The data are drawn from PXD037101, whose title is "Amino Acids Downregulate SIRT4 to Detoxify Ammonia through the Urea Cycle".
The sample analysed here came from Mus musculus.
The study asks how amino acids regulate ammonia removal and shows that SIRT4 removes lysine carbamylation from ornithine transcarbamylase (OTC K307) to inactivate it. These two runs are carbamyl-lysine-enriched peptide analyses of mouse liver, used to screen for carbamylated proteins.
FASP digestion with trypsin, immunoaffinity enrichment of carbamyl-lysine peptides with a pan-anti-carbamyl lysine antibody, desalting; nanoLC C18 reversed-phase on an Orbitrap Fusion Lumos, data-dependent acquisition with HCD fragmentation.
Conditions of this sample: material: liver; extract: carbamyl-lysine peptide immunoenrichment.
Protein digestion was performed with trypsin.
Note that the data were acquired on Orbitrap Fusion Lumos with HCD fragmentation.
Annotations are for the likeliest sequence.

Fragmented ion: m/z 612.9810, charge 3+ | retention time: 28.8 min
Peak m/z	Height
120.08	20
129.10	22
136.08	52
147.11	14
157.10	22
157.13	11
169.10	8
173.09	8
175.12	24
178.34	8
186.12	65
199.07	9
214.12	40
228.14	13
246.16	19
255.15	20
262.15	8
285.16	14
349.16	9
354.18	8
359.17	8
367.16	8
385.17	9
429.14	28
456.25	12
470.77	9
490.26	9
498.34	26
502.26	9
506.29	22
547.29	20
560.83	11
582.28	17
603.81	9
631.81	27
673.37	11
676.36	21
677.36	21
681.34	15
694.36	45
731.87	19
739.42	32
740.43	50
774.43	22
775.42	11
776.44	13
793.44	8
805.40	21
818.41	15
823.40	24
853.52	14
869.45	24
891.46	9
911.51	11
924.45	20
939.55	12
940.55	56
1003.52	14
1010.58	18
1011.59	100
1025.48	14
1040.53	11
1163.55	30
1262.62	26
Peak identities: 120.08 is imm. F | 129.10 is a2 | 157.10 is b2 | 175.12 is y1 | 228.14 is b3 | 359.17 is int VVC[Carbamidomethyl] | 502.26 is y8++ | 582.28 is y9++ | 631.81 is y10++ | 681.34 is y11++ | 731.87 is y12++ | 805.40 is y13++ | 818.41 is y7 | 823.40 is b15-NH3++ | 869.45 is y15++ | 1003.52 is y8 | 1163.55 is y9 | 1262.62 is y10
Candidate peptides:
1) VGAFTVVC[Carbamidomethyl]K[Carbamidomethyl]DAEEAKR | fairly high, 85%
2) VGAFTVVC[Carbamidomethyl]KDAEEAK[Carbamidomethyl]R | very low, 5%
These differ only in where the modification sits.
PTMs: carbamidomethylation on C8 and carbamidomethylation on K9
Calculated monoisotopic mass: 1835.9200 Da
Intensity explained: 27%
Cleavages seen: 10 of 15
Protein: Aspartate aminotransferase, mitochondrial (Got2, P05202)
Location: 288-303